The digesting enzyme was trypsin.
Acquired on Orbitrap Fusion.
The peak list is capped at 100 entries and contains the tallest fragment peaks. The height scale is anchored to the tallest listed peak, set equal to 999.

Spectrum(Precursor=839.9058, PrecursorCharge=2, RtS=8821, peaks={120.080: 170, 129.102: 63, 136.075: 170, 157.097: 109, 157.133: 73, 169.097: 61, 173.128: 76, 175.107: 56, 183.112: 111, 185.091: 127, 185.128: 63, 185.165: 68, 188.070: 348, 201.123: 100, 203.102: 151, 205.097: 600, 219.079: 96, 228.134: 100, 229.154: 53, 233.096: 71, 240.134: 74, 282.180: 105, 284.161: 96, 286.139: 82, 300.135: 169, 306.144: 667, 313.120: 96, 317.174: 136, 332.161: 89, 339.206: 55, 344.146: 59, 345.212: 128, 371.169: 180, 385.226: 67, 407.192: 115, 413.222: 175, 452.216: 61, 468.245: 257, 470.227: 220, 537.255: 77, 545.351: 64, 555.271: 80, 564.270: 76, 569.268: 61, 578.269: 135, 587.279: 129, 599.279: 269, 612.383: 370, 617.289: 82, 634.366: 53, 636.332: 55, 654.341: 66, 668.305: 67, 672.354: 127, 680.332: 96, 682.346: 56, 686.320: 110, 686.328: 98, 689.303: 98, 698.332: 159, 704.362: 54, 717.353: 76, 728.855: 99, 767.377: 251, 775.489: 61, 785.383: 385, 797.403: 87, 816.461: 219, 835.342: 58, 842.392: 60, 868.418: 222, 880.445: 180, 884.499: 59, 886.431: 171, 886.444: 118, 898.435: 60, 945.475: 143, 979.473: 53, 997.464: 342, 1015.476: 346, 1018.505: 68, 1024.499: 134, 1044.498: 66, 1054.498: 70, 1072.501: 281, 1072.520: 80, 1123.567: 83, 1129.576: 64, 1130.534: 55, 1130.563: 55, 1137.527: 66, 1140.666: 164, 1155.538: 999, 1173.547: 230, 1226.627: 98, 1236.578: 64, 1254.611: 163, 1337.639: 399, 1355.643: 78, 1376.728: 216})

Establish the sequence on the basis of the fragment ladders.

Precursor m/z = 839.9058, charge = 2+, neutral mass = 1677.797 Da.

y series from the C-terminal end, starting value H2O + H+ (19.018):
y1 205.097: +186.079 = W
y2 306.144: +101.047 = T
y3 407.192: +101.048 = T
What remains between the final y ion and the whole peptide (MH+)? 1271.61 = an unread stretch

From the N-terminus, the b series, with one proton (1.007) as its origin:
b(n) 300.135: +299.128 = an unread stretch
b(n) 413.222: +113.087 = L/I
b(n) 599.279: +186.057 = a gap, perhaps A + D, or E + G
b(n) 686.320: +87.041 = S
b(n) 785.383: +99.063 = V
b(n) 886.431: +101.048 = T
b(n) 1015.476: +129.045 = E
b(n) 1072.501: +57.025 = G
b(n) 1173.547: +101.046 = T

Given the precursor mass, the b ion at 1173.547 and the y ion at 407.192 break bonds that are 99.07 apart: V

Combined: [299.128 Da]L[186.057 Da]SVTEGTVTTW. These steps give only the mass of each gap. L is written for L/I.

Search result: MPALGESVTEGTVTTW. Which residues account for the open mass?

299.128 = MPA (calculated 299.130)
186.057 = GE (calculated 186.064)
The peptide's calculated mass is 1677.792 Da.

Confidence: 0.95
Labelled peaks: y1 at 205.097; y2 at 306.144; y3 at 407.192; b3 at 300.135; b4 at 413.222; b6 at 599.279; b7 at 686.320; b8 at 785.383; b9 at 886.431; b10 at 1015.476; b11 at 1072.501; b12 at 1173.547; b7-H2O at 668.305; b8-H2O at 767.377; b9-H2O at 868.418; b10-H2O at 997.464; b11-H2O at 1054.498; b12-H2O at 1155.538; b13-H2O at 1254.611; b14-H2O at 1355.643; a4 at 385.226; a11 at 1044.498; int PAL at 282.180; int PALGE at 468.245